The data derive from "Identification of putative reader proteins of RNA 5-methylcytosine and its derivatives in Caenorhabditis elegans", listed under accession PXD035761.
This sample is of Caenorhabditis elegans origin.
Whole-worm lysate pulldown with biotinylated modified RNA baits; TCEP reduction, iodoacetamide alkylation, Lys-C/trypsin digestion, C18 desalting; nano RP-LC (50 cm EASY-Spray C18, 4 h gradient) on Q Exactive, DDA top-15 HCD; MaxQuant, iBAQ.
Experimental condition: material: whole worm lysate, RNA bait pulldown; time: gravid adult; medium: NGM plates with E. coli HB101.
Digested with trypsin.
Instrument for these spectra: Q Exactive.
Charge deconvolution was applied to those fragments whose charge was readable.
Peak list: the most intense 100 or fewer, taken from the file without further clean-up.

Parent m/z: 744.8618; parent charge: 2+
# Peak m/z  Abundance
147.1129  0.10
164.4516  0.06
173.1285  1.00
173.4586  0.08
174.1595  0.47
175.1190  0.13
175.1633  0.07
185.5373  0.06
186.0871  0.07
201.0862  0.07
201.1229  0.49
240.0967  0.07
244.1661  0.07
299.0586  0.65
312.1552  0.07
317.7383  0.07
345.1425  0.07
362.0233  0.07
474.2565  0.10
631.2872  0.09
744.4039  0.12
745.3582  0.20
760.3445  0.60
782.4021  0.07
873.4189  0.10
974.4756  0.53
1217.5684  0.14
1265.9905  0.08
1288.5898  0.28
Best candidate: TVANETLGYYMAR
P(correct): 99%
PTMs: none
Error: +0.8 ppm
Share of listed intensity explained: 58%
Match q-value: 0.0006
Protein match: Glycine--tRNA ligase (gars-1, Q10039)
Measured neutral mass: 1487.709 Da
Assignments:
175.1190	y1 +R
760.3445	y6
873.4189	y7 +L
974.4756	y8 +T
1217.5684	y10 +NE
1288.5898	y11 +A
201.1229	b2 +TV
173.1285	a2
244.1661	a3
186.0871	int. AN
345.1425	int. NET